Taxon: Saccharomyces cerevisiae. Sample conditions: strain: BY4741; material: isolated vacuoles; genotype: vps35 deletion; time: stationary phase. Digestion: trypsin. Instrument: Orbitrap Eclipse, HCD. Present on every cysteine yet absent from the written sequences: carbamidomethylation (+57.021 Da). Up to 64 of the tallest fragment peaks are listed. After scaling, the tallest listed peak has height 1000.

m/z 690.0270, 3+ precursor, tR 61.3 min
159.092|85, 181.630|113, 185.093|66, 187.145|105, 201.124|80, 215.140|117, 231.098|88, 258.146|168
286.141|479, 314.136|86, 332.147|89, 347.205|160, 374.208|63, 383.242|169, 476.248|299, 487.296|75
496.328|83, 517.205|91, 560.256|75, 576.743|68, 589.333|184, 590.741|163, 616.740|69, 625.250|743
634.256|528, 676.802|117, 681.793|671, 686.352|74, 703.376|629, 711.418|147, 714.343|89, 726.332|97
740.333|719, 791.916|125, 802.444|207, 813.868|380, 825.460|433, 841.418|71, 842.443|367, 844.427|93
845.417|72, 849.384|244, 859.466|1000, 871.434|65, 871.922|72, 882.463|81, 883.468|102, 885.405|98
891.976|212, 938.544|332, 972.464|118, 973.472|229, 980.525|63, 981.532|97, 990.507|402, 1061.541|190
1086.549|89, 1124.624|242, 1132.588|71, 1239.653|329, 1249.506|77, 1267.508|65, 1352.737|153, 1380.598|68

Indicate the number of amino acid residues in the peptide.
The peptide has 18 residues.

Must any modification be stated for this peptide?
No, none to report.

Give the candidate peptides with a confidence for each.
1. DGIVTTELDWLNSQIHVK, very strong, 99%

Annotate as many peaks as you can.
immonium W 159.092; a3 258.146; b3 286.141; TTE-H2O internal 314.136; TTE internal 332.147; y6-H2O²⁺ 347.205; y3 383.242; y4 496.328; y6 711.418; y13²⁺ 791.916; y7 825.460; y14²⁺ 842.443; y15-NH3²⁺ 883.468; y15²⁺ 891.976; y8 938.544; y9 1124.624; y10 1239.653; y11 1352.737
Likely also present: DVHDGHEENFSIVFAAMGVNLETAR/4 at m/z 690.33, with y4 476.248; y5 589.333; y6 703.376; y7 802.444; y8 859.466; y9 990.507; y10 1061.541; y11 1132.588; b11 1267.508